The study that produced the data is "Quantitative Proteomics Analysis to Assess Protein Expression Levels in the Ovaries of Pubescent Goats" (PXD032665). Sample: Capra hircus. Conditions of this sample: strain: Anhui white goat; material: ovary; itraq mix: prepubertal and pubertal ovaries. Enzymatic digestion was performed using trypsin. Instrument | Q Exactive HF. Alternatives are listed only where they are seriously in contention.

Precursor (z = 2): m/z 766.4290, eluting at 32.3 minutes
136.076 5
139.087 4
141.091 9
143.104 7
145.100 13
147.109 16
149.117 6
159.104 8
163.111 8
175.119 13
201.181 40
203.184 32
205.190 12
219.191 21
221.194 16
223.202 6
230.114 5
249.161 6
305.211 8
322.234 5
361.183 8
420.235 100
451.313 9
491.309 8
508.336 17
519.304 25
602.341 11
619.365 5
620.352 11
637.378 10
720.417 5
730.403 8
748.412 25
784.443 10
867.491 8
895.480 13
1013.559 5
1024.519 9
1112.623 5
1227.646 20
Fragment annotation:
- y(1), 451.31
- y(2), 508.34
- y(3), 637.38
- y(4), 784.44
- y(6), 1013.56
- y(7), 1112.62
- b(1), 420.24
- b(2), 519.30
- b(3), 620.35
- b(4), 748.41
- b(5), 895.48
- b(6), 1024.52
- y(3)-H2O, 619.37
- b(3)-H2O, 602.34
- b(4)-H2O, 730.40
- a(2), 491.31
- a(4), 720.42
- internal TQ, 230.11
- whole tag, 305.21
Peptide call: [iTRAQ8plex]-DVTQFEGK[iTRAQ8plex]
Confidence: confident
Not ruled out: none found
Precursor mass error: -4.5 ppm
Matched intensity: 53%